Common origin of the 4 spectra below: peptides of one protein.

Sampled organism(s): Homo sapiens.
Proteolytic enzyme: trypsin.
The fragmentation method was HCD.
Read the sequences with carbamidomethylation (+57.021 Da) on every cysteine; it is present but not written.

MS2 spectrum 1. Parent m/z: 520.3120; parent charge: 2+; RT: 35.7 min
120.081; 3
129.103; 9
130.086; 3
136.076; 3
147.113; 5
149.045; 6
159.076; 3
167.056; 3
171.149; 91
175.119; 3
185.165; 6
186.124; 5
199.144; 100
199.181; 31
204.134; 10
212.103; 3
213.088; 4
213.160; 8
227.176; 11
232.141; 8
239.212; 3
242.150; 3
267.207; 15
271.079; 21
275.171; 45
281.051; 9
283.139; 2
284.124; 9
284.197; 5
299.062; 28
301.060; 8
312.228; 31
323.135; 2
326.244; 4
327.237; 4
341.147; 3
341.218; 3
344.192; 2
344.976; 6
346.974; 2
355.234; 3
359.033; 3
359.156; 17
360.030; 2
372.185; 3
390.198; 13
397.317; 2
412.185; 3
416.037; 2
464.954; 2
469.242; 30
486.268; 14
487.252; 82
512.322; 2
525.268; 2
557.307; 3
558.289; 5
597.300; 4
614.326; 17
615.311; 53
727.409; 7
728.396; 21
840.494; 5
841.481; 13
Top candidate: VVLLGAPN[Deamidated]AGK [0.99]
Identified fragments: 147.113 y1 | 204.134 y2 | 275.171 y3 | 390.198 y4 | 487.252 y5 | 558.289 y6 | 615.311 y7 | 728.396 y8 | 841.481 y9 | 199.144 b2 | 312.228 b3 | 129.103 y1-H2O | 130.086 y1-NH3 | 186.124 y2-H2O | 372.185 y4-H2O | 171.149 a2 | 185.165 internal VL-CO | 199.181 internal LL-CO | 213.088 internal PN[Deamidated] | 213.160 internal VL | 227.176 internal LL | 242.150 internal LGA | 284.124 internal APN[Deamidated] | 284.197 internal LLG | 326.244 internal VLL | 341.147 internal GAPN[Deamidated] | 355.234 internal LLGA

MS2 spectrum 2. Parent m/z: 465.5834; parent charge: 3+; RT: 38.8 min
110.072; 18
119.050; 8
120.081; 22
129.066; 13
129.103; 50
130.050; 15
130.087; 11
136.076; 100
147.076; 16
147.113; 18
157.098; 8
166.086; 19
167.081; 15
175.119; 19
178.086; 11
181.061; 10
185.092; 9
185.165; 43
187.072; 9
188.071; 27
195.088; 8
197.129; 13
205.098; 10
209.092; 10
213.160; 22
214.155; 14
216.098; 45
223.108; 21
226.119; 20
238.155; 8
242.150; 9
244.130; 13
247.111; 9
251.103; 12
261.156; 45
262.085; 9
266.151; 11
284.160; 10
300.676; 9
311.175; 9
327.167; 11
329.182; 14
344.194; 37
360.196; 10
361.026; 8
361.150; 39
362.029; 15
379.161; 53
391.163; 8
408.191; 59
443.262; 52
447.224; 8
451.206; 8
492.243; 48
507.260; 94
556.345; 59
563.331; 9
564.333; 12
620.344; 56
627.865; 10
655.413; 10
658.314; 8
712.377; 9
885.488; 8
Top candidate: YSQIPSVLVM[Oxidation]NK [0.99]
Identified fragments: 147.113 y1 | 261.156 y2 | 408.191 y3 | 507.260 y4 | 620.344 y5 | 251.103 b2 | 379.161 b3 | 492.243 b4 | 129.103 y1-H2O | 130.087 y1-NH3 | 244.130 y2-NH3 | 344.194 y3-CH4SO | 391.163 y3-NH3 | 443.262 y4-CH4SO | 556.345 y5-CH4SO | 655.413 y6-CH4SO | 885.488 y8-H2O | 361.150 b3-H2O | 658.314 b6-H2O | 223.108 a2 | 157.098 internal PS-CO | 167.081 internal PS-H2O | 185.092 internal PS | 185.165 internal VL-CO | 213.160 internal VL | 214.155 internal QI-CO | 216.098 internal SQ | 242.150 internal QI | 247.111 internal VM[Oxidation] | 262.085 internal M[Oxidation]N | 266.151 internal PSV-H2O | 284.160 internal PSV | 329.182 internal SQI | 360.196 internal LVM[Oxidation] | 136.076 immonium Y

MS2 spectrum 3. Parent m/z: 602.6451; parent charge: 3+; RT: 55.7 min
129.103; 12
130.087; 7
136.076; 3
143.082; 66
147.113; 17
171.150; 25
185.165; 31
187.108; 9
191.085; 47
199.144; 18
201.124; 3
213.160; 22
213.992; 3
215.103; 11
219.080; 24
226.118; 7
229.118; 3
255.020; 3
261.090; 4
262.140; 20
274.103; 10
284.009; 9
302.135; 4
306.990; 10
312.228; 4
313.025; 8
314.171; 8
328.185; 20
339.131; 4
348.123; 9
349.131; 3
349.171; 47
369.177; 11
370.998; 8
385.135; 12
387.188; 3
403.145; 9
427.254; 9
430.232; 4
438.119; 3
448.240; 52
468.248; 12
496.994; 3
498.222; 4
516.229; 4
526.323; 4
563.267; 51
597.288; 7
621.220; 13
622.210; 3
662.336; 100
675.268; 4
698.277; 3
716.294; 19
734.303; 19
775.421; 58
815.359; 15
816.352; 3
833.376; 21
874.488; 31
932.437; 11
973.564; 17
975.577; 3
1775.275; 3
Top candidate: SMESADLVVVLVDVSDK [0.99]
Identified fragments: 147.113 y1 | 262.140 y2 | 349.171 y3 | 448.240 y4 | 563.267 y5 | 662.336 y6 | 775.421 y7 | 874.488 y8 | 973.564 y9 | 219.080 b2 | 348.123 b3 | 621.220 b6 | 734.303 b7 | 833.376 b8 | 932.437 b9 | 129.103 y1-H2O | 130.087 y1-NH3 | 430.232 y4-H2O | 716.294 b7-H2O | 815.359 b8-H2O | 191.085 a2 | 171.150 internal VV-CO | 185.165 internal LV-CO | 187.108 internal VS | 199.144 internal VV | 201.124 internal DL-CO | 213.160 internal LV | 215.103 internal VD | 229.118 internal DL | 261.090 internal ME | 274.103 internal SAD | 302.135 internal DVS | 312.228 internal LVV | 314.171 internal VDV | 328.185 internal DLV | 387.188 internal SADL | 403.145 internal ESAD | 427.254 internal DLVV

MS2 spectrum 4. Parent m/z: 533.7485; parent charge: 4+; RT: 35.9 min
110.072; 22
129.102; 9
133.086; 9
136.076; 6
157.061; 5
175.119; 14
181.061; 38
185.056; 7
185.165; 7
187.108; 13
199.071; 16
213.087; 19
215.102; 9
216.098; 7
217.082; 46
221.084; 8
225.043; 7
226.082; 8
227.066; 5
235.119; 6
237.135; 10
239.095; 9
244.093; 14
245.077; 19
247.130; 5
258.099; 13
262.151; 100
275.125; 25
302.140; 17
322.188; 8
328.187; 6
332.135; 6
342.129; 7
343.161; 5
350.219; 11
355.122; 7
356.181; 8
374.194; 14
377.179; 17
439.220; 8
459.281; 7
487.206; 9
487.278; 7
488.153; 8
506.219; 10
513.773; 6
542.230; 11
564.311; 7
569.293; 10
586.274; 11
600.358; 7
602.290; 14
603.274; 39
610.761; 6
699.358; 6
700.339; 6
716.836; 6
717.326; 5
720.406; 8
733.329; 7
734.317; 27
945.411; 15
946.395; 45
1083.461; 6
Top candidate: DEQDVLLVHHPDMPEN[Deamidated]SR [0.99]
Identified fragments: 175.119 y1 | 262.151 y2 | 377.179 y3 | 506.219 y4 | 603.274 y5 | 302.140 y5++ | 734.317 y6 | 946.395 y8 | 1083.461 y9 | 542.230 y9++ | 610.761 y10++ | 716.836 y12++ | 245.077 b2 | 227.066 b2-H2O | 355.122 b3-H2O | 217.082 a2 | 187.108 internal DV-CO | 213.087 internal PD | 215.102 internal DV | 216.098 internal QD-CO | 235.119 internal HP | 237.135 internal VH | 244.093 internal QD | 247.130 internal HH-CO | 275.125 internal HH | 328.187 internal DVL | 342.129 internal PEN[Deamidated] | 343.161 internal QDV | 350.219 internal LVH | 374.194 internal VHH | 487.206 internal HHPD | 487.278 internal LVHH | 110.072 immonium H

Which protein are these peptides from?
GTPase Era, mitochondrial (ERAL1, O75616).

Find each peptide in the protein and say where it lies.
DEQDVLLVHHPDMPENSR (95-112), VVLLGAPNAGK (116-126), SMESADLVVVLVDVSDK (193-209), YSQIPSVLVMNK (226-237).

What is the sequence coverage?
Covered: 58 of 437 residues = 13%.